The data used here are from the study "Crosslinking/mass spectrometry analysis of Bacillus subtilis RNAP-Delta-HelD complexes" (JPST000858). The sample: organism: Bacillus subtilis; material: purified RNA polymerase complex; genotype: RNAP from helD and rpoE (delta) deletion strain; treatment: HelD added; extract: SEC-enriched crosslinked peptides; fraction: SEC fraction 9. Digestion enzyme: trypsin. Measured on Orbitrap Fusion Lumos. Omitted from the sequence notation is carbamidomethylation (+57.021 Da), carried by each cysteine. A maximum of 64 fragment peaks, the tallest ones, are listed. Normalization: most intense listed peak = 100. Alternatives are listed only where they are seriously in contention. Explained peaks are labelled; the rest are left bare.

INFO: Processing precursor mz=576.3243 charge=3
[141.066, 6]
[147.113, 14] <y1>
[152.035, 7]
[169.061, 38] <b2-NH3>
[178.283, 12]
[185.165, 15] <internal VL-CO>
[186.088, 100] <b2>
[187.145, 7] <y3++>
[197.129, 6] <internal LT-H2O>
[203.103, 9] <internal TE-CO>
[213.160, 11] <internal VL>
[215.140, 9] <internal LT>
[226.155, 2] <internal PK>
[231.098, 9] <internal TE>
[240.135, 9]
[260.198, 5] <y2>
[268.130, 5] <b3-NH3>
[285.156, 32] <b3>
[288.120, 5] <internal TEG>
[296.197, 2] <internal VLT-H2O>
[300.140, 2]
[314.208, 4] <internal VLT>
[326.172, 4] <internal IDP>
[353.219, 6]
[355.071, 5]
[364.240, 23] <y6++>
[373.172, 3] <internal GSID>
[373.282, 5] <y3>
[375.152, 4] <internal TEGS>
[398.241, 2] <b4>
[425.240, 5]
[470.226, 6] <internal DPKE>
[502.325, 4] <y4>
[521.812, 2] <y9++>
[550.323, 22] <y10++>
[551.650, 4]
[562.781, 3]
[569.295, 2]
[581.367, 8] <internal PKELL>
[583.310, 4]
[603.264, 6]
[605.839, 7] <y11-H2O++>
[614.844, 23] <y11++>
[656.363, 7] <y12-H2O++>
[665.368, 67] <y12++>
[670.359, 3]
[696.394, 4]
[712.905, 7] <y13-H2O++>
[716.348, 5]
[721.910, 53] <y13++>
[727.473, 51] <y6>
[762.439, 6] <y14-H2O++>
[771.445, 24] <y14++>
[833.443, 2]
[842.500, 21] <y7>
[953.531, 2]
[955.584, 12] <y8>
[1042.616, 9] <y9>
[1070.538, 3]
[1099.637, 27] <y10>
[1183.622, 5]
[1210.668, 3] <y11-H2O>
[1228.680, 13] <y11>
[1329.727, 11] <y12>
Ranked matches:
- GQVLTEGSIDPKELLK | 0.99
PTMs: none
Theoretical neutral mass: 1725.9513 Da
Matched intensity: 88%
Bond coverage: 13 of 15
Residues the ladder does not order: G1-Q2, P11-K12